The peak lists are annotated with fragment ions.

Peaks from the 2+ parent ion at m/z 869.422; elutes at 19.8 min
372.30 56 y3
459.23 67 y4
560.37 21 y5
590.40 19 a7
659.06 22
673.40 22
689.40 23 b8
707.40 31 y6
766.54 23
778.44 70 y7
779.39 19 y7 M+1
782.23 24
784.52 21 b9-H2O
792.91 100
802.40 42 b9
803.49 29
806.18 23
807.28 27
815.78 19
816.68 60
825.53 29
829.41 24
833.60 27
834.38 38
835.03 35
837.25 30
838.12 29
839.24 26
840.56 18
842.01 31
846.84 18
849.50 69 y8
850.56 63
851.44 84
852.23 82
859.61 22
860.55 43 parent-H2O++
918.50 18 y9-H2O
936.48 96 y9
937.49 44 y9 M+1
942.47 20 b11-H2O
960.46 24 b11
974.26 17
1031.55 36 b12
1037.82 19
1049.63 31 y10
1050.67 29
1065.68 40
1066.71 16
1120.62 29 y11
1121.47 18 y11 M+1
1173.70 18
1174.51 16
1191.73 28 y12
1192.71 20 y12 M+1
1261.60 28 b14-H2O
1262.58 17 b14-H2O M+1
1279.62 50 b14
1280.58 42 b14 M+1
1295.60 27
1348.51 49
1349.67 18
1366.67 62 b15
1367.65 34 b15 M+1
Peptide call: SSDSAVAALSAAM[Oxidation]TSPQK
Confidence in the match: 0.99
Could also be: none close
Intensity explained: 48%; Observed mass: 1736.829 Da; Order not shown by the fragments: S1-V6, P16-K18

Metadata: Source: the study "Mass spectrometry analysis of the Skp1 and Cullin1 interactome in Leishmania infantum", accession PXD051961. Biological source: Leishmania infantum. Recorded for this sample: material: promastigote cells; genotype: parental Cas9 T7 (untagged control); treatment: anti-myc pull-down, no bait (control); extract: anti-myc immunoprecipitate, on-bead tryptic digest. Proteolytic enzyme: trypsin. Instrument: LTQ Orbitrap Velos, CID. Fragment tolerance: 0.5 m/z.